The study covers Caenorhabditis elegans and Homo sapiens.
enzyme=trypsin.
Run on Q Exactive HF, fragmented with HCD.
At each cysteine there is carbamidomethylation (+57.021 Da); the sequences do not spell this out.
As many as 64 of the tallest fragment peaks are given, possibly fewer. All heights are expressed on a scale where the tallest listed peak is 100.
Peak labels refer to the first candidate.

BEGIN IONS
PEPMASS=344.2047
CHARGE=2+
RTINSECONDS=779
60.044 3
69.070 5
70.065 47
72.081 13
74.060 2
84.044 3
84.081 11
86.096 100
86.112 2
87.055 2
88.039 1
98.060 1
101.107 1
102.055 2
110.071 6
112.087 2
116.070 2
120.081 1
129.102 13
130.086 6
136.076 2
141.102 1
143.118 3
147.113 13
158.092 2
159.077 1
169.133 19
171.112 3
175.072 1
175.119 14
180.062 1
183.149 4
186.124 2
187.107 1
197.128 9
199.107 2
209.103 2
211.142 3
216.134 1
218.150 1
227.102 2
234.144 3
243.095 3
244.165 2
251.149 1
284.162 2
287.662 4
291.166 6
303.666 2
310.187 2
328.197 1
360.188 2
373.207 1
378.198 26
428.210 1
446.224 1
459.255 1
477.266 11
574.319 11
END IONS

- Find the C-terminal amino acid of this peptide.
  Lysine, written K.

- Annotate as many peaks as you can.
  60.044 (imm S), 70.065 (imm P), 72.081 (imm V), 84.081 (imm K-NH3), 86.096 (imm L/I), 101.107 (imm K), 129.102 (y_1-H2O), 130.086 (y_1-NH3), 147.113 (y_1), 169.133 (int. PV-CO), 183.149 (a_2), 187.107 (int. VS), 197.128 (int. PV), 211.142 (b_2), 216.134 (y_2-H2O), 234.144 (y_2), 284.162 (int. PVS), 287.662 (y_6²⁺), 291.166 (y_3), 360.188 (y_4-H2O), 378.198 (y_4), 428.210 (int. PVSGS), 459.255 (y_5-H2O), 477.266 (y_5), 574.319 (y_6)

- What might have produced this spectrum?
    IPVSGSK: 99%

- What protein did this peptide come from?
  Cytochrome c oxidase assembly factor 1 homolog (COA1, Q9GZY4, Homo sapiens), residues 91 to 97.